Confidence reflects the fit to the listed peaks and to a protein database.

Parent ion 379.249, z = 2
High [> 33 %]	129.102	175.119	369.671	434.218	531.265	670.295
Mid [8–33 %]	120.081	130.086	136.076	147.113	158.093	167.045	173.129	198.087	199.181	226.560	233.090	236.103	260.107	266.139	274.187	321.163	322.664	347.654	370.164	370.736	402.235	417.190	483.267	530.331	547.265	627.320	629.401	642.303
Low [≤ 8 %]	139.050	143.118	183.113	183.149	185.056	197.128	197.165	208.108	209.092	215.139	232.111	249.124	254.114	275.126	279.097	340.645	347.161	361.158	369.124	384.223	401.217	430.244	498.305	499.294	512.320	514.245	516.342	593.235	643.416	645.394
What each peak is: y1-H2O+ 129.10, y1-NH3+ 130.09, y1+ 147.11, precursor-NH3++ 370.74, y4-H2O+ 384.22, y4+ 402.24, y5-H2O+ 512.32, y5+ 530.33, y6+ 629.40
Peptide matches: {"KVKPGTK": "85%", "another sequence or form": "15%"}
Chemical formula: C34H64N10O9
Matched intensity: 24%
Bonds covered: 4 of 6

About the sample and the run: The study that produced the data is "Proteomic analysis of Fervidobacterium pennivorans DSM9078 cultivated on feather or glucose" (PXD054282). In terms of species, the sample is from Fervidobacterium pennivorans DSM 9078. Experimental condition: strain: DSM 9078; genome: CP003260. Enzyme: trypsin. The mass spectrometer used for acquisition was Orbitrap Exploris 480.